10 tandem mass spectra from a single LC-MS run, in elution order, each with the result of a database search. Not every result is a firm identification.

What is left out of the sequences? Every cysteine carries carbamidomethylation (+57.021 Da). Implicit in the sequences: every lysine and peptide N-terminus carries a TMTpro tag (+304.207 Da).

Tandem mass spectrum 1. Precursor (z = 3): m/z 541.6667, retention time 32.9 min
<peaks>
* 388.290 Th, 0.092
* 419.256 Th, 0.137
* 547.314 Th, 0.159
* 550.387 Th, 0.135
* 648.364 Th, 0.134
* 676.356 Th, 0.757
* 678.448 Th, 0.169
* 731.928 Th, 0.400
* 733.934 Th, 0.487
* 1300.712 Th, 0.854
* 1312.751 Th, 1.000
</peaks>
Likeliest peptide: NQELRQVK
ID confidence: 90%
Error: +1.3 ppm
Share of listed intensity explained: 34%
Marked peaks:
<peaks>
* 388.290 Th, 0.092 (?)
* 419.256 Th, 0.137 (b1)
* 547.314 Th, 0.159 (b2)
* 550.387 Th, 0.135 (y2)
* 648.364 Th, 0.134 (a3)
* 676.356 Th, 0.757 (b3)
* 678.448 Th, 0.169 (y3)
* 731.928 Th, 0.400 (?)
* 733.934 Th, 0.487 (?)
* 1300.712 Th, 0.854 (?)
* 1312.751 Th, 1.000 (?)
</peaks>

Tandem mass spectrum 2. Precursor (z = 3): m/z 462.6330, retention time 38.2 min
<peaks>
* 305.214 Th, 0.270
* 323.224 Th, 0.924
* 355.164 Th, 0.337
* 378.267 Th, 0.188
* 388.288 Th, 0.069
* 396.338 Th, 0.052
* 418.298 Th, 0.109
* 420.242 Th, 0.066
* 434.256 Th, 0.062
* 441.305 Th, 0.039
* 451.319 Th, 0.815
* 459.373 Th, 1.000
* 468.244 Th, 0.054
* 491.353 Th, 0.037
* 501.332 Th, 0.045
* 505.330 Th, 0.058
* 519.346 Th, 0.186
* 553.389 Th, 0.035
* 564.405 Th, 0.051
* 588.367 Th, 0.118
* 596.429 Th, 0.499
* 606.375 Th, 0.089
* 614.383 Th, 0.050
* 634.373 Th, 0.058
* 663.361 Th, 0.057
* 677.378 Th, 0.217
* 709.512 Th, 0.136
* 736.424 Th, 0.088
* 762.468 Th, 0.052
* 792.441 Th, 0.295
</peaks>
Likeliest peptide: unidentified

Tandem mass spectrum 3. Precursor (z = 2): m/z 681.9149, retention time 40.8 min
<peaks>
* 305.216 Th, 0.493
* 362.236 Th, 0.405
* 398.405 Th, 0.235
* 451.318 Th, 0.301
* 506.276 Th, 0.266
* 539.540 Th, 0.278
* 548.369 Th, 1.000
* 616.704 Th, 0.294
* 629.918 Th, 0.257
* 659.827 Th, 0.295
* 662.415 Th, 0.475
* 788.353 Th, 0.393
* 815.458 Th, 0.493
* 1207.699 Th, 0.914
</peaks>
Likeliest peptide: GPLENPK
ID confidence: 75%
Marked peaks:
<peaks>
* 305.216 Th, 0.493 (tag ion)
* 362.236 Th, 0.405 (b1)
* 398.405 Th, 0.235 (?)
* 451.318 Th, 0.301 (y1)
* 506.276 Th, 0.266 (?)
* 539.540 Th, 0.278 (?)
* 548.369 Th, 1.000 (y2)
* 616.704 Th, 0.294 (?)
* 629.918 Th, 0.257 (?)
* 659.827 Th, 0.295 (?)
* 662.415 Th, 0.475 (y3)
* 788.353 Th, 0.393 (?)
* 815.458 Th, 0.493 (b5)
* 1207.699 Th, 0.914 (?)
</peaks>

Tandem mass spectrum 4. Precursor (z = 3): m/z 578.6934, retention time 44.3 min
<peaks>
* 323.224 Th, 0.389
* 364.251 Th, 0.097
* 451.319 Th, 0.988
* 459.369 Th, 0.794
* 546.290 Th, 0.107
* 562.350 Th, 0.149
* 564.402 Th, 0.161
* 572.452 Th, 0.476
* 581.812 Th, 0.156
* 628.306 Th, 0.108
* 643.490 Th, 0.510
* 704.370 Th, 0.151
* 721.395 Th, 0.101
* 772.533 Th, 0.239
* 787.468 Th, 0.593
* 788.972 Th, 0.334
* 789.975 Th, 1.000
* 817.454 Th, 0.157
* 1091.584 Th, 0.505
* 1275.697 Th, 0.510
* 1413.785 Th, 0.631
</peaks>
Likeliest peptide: unidentified

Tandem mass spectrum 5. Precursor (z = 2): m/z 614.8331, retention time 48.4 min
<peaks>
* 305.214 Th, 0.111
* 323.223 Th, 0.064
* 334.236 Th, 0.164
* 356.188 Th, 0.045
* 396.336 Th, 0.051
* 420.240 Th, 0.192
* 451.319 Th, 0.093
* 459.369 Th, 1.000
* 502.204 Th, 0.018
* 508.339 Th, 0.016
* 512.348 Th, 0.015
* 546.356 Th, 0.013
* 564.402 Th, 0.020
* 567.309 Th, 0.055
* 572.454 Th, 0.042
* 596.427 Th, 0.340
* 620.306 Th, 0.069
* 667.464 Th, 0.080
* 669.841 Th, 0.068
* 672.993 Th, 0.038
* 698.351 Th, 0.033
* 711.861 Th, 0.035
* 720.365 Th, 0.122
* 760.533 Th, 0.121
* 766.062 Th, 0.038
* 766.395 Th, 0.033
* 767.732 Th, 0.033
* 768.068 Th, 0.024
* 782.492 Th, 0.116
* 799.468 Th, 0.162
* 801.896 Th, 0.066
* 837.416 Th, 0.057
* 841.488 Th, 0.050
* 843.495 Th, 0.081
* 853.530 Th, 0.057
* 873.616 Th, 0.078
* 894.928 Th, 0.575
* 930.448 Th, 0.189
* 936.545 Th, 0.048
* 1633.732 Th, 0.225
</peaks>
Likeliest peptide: unidentified

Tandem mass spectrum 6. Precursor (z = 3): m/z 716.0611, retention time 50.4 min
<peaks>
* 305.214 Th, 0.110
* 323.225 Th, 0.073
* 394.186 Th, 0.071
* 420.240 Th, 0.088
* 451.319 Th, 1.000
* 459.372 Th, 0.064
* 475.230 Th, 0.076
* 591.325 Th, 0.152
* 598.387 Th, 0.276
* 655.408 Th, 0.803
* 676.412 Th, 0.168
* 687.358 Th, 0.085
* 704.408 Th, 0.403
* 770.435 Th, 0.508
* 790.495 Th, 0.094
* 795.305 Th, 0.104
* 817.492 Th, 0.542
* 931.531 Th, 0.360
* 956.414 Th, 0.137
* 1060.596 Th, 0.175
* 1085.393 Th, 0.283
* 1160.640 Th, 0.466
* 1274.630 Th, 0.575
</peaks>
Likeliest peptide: unknown

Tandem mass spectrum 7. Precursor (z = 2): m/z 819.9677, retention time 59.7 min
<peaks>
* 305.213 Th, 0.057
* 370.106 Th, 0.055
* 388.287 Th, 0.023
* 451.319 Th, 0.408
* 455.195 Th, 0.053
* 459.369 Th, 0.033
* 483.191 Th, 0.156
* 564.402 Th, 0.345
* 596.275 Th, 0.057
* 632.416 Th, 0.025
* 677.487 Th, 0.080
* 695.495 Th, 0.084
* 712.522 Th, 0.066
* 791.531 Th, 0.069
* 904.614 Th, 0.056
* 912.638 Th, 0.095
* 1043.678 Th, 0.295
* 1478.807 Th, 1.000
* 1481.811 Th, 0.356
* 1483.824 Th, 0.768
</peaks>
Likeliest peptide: no reliable match

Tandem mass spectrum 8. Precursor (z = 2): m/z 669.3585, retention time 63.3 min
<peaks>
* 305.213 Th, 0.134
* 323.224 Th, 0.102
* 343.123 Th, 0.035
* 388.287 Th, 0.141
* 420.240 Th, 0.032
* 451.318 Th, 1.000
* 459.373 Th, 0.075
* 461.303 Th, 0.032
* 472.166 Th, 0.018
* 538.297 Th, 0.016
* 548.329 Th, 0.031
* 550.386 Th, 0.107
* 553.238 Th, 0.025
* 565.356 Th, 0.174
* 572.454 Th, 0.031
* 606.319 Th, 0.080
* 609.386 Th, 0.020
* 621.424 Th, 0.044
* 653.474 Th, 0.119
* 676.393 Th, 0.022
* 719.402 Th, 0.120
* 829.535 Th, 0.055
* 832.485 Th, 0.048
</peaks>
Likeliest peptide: no reliable match

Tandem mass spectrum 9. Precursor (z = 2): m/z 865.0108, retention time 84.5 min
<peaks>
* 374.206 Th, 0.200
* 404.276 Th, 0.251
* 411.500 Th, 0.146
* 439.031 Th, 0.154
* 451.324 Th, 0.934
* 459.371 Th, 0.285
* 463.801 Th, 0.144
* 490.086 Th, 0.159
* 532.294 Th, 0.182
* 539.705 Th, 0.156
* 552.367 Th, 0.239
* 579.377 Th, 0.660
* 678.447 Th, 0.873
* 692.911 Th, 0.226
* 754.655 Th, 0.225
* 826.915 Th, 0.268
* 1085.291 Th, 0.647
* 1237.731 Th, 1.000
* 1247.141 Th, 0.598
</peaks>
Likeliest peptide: not identified

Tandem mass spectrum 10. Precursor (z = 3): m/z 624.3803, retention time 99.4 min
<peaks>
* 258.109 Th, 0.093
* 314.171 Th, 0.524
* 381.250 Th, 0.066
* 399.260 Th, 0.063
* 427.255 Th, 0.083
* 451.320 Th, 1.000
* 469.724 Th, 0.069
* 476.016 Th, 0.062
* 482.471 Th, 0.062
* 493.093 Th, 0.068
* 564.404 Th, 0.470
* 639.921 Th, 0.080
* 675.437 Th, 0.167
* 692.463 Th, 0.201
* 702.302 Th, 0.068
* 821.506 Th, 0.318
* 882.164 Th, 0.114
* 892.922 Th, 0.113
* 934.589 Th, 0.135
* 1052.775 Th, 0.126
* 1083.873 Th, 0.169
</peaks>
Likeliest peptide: none found

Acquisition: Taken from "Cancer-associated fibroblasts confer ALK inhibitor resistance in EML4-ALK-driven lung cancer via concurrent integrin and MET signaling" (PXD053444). The sample analysed here came from Homo sapiens. The study asks how cancer-associated fibroblasts make EML4-ALK-driven non-small cell lung cancer cells resistant to ALK kinase inhibitors. Cell-type-specific labelling with amino acid precursors (CTAP) was combined with TMTpro 16-plex expression proteomics to compare cancer cells in monoculture and in coculture with fibroblasts, treated with vehicle (DMSO) or an ALK inhibitor, with 4 replicates each. All runs here are high-pH fractions of one multiplexed pool. Experimental condition: run type: fraction series; extract: whole proteome (no phospho-enrichment); tmt channels: vehicle (DMSO) or ALK inhibitor (AL1), monoculture or coculture with fibroblasts, 4 replicates each; fraction: 15. Digestion of the proteins employed trypsin. The mass spectrometer used for acquisition was Q Exactive.